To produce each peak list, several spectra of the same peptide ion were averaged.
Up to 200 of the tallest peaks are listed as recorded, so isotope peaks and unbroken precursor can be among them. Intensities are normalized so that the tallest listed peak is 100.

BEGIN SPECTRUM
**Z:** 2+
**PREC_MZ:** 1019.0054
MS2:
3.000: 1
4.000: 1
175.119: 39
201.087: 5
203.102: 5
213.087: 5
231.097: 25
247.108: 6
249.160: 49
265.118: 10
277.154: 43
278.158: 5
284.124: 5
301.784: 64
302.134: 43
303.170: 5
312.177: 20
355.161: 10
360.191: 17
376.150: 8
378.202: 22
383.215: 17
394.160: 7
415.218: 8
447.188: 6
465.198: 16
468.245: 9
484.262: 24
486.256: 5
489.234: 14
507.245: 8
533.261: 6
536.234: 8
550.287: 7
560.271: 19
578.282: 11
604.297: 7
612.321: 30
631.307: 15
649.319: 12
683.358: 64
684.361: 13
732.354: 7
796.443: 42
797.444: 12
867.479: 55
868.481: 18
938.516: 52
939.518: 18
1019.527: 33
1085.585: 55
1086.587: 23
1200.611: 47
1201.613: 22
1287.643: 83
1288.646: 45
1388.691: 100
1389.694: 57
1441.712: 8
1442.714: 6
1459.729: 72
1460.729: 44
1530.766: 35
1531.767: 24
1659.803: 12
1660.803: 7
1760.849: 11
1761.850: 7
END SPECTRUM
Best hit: LYTEAATSDFAALAQTAHR (confident, 99%)
PTMs: none | Matched intensity: 90% | Taxon: Escherichia coli | Residues the ladder does not order: L1-Y2
Matched peaks:
ion	m/z
y1	175.119
internal EA	201.087
internal TE-CO	203.102
internal TE-H2O	213.087
internal TE	231.097
internal YT-H2O	247.108
a2	249.160
internal YT	265.118
b2	277.154
b2 iso1	278.158
internal TEA-H2O	284.124
internal TEA	302.134
y2	312.177
b3-H2O	360.191
internal YTE-H2O	376.150
b3	378.202
y3	383.215
internal YTE	394.160
internal YTEA	465.198
y4	484.262
b4-H2O	489.234
b4	507.245
a5	550.287
b5-H2O	560.271
b5	578.282
y5	612.321
b6-H2O	631.307
b6	649.319
y6	683.358
y6 iso1	684.361
b7-H2O	732.354
y7	796.443
y7 iso1	797.444
y8	867.479
y8 iso1	868.481
y9	938.516
y9 iso1	939.518
y10	1085.585
y10 iso1	1086.587
y11	1200.611
y11 iso1	1201.613
y12	1287.643
y12 iso1	1288.646
y13	1388.691
y13 iso1	1389.694
y14-H2O	1441.712
y14-H2O iso1	1442.714
y14	1459.729
y14 iso1	1460.729
y15	1530.766
y15 iso1	1531.767
y16	1659.803
y16 iso1	1660.803
y17	1760.849
y17 iso1	1761.850

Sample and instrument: Sample organism: Escherichia coli. The spectra were recorded with HCD fragmentation.